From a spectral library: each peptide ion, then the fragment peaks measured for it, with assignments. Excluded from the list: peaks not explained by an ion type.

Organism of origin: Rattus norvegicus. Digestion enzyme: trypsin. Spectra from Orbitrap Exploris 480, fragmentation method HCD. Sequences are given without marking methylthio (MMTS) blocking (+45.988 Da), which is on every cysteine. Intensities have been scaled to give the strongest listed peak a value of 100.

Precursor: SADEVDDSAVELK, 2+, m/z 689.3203
-----
- 876.431 ... 100 = y8
- 975.499 ... 51 = y9
- 274.103 ... 38 = b3
- 245.077 ... 37 = internal DE
- 1219.569 ... 28 = y11
- 403.146 ... 28 = b4
- 761.404 ... 20 = y7
- 1104.542 ... 18 = y10
- 646.377 ... 15 = y6
- 389.239 ... 14 = y3
- 260.197 ... 11 = y2
- 217.082 ... 11 = internal DE-CO
- 344.147 ... 9 = internal DEV
- 375.151 ... 9 = a4
- 385.135 ... 8 = b4-H2O
- 371.228 ... 7 = y3-H2O
- 474.220 ... 7 = a5
- 617.240 ... 7 = b6
- 502.215 ... 7 = b5
- 488.312 ... 7 = y4
- 559.346 ... 6 = y5
- 484.207 ... 4 = b5-H2O
- 858.419 ... 4 = y8-H2O
- 256.093 ... 4 = b3-H2O
- 1086.527 ... 4 = y10-H2O
- 599.233 ... 3 = b6-H2O
- 732.261 ... 3 = b7
- 229.118 ... 2 = internal EV
- 1201.551 ... 2 = y11-H2O
- 957.488 ... 2 = y9-H2O
-----
Match probability: 99%